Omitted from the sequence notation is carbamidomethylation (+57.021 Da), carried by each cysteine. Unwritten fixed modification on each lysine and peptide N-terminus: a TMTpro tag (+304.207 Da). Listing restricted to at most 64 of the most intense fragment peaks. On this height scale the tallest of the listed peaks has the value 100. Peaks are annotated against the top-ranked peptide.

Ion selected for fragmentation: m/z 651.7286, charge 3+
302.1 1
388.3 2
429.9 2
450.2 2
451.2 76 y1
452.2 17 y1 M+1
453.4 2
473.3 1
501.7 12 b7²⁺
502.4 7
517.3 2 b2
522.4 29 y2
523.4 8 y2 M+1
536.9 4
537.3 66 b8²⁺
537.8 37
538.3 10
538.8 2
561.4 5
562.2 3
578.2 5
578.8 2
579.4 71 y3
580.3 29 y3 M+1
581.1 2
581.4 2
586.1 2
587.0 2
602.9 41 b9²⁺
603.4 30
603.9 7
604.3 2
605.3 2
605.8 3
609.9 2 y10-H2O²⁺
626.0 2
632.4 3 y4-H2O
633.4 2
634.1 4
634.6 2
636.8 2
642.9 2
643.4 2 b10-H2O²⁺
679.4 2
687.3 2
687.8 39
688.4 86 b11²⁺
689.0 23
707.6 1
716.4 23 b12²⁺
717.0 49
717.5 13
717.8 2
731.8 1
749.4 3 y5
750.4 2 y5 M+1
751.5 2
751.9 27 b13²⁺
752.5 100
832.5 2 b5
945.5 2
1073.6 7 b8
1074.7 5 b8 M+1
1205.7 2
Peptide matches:
- LVSLDLGAMVAGAK, 99%
Modifications: only the fixed ones
Molecular formula: C75[13C]14H155N17[15N]4O24S
Mass error: +0.7 ppm
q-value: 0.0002

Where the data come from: In terms of species, the sample is from Streptomyces formicae. The digesting enzyme was trypsin. Mass spectrometer Orbitrap Eclipse, fragmentation CID. Fragment m/z values are accurate only to about 0.5.